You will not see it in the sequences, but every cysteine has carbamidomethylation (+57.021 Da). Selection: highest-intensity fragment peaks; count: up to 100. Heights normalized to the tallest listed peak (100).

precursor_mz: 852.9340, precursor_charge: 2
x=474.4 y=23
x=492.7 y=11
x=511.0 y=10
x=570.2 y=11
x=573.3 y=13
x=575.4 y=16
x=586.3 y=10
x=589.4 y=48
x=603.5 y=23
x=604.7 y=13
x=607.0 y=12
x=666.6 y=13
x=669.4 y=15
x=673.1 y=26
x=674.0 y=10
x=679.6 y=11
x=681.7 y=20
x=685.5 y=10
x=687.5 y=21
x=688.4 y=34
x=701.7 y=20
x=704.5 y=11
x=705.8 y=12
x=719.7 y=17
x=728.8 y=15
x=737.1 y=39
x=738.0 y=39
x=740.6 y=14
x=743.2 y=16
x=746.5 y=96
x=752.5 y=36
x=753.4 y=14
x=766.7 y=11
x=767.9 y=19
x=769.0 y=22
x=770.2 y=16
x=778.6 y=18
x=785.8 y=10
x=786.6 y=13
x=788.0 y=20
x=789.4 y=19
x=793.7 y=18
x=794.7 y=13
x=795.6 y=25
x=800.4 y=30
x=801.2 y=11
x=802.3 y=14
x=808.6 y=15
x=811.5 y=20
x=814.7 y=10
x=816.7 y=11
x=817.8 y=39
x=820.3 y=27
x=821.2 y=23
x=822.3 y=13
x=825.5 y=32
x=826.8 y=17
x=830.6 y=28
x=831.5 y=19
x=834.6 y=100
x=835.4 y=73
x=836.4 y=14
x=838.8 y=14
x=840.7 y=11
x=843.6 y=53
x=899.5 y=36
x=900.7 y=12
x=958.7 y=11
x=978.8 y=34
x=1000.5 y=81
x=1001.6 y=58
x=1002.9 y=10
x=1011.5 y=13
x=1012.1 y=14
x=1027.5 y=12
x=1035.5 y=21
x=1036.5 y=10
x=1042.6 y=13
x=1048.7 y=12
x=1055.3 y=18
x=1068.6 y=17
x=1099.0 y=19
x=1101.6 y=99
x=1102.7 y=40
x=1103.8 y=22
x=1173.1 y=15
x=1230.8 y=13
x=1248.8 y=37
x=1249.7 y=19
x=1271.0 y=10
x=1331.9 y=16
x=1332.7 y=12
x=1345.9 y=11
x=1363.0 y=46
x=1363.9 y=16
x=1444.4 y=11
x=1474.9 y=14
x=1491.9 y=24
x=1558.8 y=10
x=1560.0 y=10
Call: LVENFTTM[+15.9949]YDTILK with an M+1 precursor
Probability: 90%
Modifications: oxidation on M8
Formula: C77H122N16O25S
Calculated mass: 1702.8488 Da
Cleavages seen: 8 of 13
Peaks accounted for: y9 (1101.6) | y12++ (746.5) | y8 (1000.5) | y8 isotope (1001.6) | precursor-H2O++ (843.6) | y5 (589.4) | y9 isotope (1102.7) | y10 (1248.8) | y6 (752.5) | y7 (899.5) | y12 (1491.9) | b5 (603.5) | y4 (474.4) | b6-NH3 (687.5) | y10 isotope (1249.7) | a5 (575.4) | y6 isotope (753.4) | y7 isotope (900.7) | b6 (704.5) | b5-NH3 (586.3)

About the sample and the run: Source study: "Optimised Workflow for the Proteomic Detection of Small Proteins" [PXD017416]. Sampled organism(s): Bacillus subtilis subsp. subtilis str. 168. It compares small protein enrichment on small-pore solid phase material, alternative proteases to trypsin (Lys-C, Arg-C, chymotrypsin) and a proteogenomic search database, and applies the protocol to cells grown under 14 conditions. Conditions of this sample: strain: 168 trp+; material: cells (intracellular proteins); extract: Lys-C digest; method: LTQ Orbitrap Elite, CID. Digestion enzyme: trypsin. Fragment ions were generated by CID. Fragment masses are of low resolution, good to about 0.5 m/z.